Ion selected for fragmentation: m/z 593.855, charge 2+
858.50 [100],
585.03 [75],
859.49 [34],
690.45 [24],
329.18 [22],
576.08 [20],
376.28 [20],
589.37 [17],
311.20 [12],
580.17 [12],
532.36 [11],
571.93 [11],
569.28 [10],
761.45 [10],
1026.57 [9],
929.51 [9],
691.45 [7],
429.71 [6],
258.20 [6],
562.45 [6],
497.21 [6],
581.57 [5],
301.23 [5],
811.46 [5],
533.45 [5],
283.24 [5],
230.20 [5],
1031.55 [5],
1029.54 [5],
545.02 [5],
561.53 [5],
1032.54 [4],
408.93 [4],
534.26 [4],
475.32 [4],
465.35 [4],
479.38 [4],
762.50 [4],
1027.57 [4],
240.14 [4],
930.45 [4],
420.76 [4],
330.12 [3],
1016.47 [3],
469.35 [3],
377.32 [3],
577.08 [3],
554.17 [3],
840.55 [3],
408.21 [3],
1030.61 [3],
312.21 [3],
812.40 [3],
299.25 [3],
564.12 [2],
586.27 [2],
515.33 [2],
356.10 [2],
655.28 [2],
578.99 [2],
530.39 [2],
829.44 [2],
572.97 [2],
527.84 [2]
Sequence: (ac)-QNVINTVK(tmt), 95%
Calculated mass: 1185.6920 Da; Explained intensity: 25%; Backbone bonds with an ion: 3 of 7; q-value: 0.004; Protein's organism: Homo sapiens; Neutral mass: 1185.695 Da
Explained peaks:
ion	m/z
p-H2O++	585.03
y4	690.45
y1	376.28
y4 isotope	691.45
b4	497.21
b7	811.46
y2	475.32
y1 isotope	377.32
b7 isotope	812.40

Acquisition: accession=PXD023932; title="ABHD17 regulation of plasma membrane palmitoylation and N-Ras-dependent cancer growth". The analysed material came from Homo sapiens. The study characterises ABD957, a selective covalent inhibitor of ABHD17 depalmitoylases, and its effects on N-Ras and proteome-wide protein palmitoylation in NRAS-mutant acute myeloid leukemia cells. OCI-AML3 cells were treated with inhibitors (for example ABD957 or Palmostatin M) and metabolically labelled in situ with the alkyne fatty acid probe 17-ODYA. Labelled proteins were then enriched and quantified by LC-MS. The sample: strain: OCI-AML3; material: cells. Digest: trypsin. How were the ions fragmented? By CID. Fragment tolerance: 0.5 m/z.